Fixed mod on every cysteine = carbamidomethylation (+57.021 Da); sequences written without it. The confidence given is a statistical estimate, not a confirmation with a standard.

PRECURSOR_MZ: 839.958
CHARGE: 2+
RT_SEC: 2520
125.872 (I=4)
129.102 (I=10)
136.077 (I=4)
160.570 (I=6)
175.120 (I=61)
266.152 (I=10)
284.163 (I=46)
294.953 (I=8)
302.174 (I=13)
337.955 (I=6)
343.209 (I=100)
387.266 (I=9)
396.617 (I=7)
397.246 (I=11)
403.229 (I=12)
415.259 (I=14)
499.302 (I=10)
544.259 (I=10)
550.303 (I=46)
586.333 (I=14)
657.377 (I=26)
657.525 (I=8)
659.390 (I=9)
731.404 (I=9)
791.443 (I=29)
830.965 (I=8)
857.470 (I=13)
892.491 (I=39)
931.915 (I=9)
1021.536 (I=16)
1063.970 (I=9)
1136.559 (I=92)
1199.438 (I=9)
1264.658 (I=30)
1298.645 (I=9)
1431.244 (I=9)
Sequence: ISTLKDETGAIFIDR (prob. 0.99)
Formula: C74H123N19O25; Order not shown by the fragments: I1-T3, G9-I11, I13-D14
Fragment ions:
y1 175.120
b3-H2O 284.163
b3 302.174
b4-H2O 397.246
y3 403.229
b4 415.259
y4 550.303
y7 791.443
parent-H2O++ 830.965
y8 892.491
y9 1021.536
y10 1136.559
y11 1264.658

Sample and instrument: The sample analysed here came from Homo sapiens. The proteins had been digested by trypsin. Fragmented using HCD.